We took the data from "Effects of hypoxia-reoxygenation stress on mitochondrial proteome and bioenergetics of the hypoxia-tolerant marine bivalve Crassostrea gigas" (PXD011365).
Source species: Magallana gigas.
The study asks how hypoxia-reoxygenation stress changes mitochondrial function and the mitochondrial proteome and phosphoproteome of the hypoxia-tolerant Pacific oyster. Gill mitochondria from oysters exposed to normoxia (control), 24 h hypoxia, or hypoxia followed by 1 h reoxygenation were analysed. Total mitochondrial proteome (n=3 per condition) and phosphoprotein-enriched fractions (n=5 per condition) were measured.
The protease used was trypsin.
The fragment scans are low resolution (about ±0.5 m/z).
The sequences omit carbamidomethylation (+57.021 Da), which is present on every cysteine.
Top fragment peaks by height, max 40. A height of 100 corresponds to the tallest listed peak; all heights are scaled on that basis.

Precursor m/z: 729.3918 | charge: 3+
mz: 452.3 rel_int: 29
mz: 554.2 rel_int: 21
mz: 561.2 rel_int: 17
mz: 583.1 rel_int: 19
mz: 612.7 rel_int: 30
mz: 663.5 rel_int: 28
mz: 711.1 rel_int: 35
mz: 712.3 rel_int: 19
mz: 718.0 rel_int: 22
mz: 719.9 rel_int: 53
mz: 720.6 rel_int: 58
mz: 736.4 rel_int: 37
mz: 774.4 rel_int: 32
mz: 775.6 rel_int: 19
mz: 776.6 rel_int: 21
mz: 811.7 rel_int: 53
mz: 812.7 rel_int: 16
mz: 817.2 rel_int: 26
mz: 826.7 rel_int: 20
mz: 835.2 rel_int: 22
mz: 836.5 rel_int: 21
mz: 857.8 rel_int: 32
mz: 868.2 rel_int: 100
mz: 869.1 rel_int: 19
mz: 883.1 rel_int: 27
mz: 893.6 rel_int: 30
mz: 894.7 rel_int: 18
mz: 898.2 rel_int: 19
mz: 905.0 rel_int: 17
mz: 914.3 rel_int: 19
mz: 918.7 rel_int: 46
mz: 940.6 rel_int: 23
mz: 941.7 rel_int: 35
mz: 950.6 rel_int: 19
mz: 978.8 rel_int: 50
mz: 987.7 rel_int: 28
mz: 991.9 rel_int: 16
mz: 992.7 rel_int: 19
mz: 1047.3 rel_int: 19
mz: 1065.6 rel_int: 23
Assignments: y4 = 452.3; y8 = 836.5; y9 = 893.6; y14²⁺ = 711.1; y16²⁺ = 817.2; y19²⁺ = 987.7; b10 = 1065.6; b11²⁺ = 583.1; b16²⁺ = 811.7; b17²⁺ = 868.2; b18²⁺ = 941.7; y9+i = 894.7
Matches:
1. IVEIVDPDAIVEGGDVLFTGK (fairly confident)
Modifications: none; Mass error: +0.8 ppm; Matched intensity: 36%; Precursor neutral mass: 2185.154 Da; Order not shown by the fragments: I1-V2, E3-V5, D6-P7, D8-I10, G14-V16, T19-K21